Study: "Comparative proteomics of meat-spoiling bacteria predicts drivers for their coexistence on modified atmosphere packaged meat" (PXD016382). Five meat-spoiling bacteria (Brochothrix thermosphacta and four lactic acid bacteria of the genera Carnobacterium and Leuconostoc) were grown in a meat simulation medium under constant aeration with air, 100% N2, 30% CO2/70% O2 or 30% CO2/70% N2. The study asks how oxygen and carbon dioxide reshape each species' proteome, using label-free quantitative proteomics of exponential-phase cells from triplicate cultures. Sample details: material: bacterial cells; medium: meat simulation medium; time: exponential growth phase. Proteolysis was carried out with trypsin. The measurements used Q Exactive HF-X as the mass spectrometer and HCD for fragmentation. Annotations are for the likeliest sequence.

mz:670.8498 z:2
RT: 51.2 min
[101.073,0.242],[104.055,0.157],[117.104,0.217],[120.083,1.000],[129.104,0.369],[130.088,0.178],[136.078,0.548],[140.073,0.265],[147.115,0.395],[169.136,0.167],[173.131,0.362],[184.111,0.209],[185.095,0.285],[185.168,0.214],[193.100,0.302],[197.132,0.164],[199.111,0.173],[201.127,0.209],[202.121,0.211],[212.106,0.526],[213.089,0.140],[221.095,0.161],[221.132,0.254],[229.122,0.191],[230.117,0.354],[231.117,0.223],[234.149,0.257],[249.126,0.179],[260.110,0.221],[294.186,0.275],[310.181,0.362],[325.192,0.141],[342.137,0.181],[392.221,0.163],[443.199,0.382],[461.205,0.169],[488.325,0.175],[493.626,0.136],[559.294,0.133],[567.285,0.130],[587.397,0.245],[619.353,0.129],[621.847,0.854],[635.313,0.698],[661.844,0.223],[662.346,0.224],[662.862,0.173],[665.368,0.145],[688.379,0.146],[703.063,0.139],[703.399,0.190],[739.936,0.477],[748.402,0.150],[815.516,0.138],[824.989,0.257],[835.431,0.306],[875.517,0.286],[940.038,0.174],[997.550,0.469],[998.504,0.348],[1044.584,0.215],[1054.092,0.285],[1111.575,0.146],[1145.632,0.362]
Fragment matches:
a(1): 101.073
F immonium: 120.083
y(1)-H2O: 129.104
y(1)-NH3: 130.088
Y immonium: 136.078
y(1): 147.115
a(2): 202.121
b(2)-H2O: 212.106
b(2)-NH3: 213.089
b(2): 230.117
y(2): 294.186
b(3)-H2O: 325.192
PED internal: 342.137
y(5): 635.313
p-H2O++: 661.844
p-H2O++ M+1: 662.346
b(6)-H2O: 688.379
y(6): 748.402
y(7): 835.431
y(8): 998.504
y(9): 1111.575
Best hit: QTIYSLPEDFK (99%)
PTMs: none
Chemical formula: C62H93N13O20
Monoisotopic mass: 1339.6660 Da
Mass error: +14.2 ppm
Bond coverage: 7 of 10
Stretches of unproven order: Q1-T2, P7-D9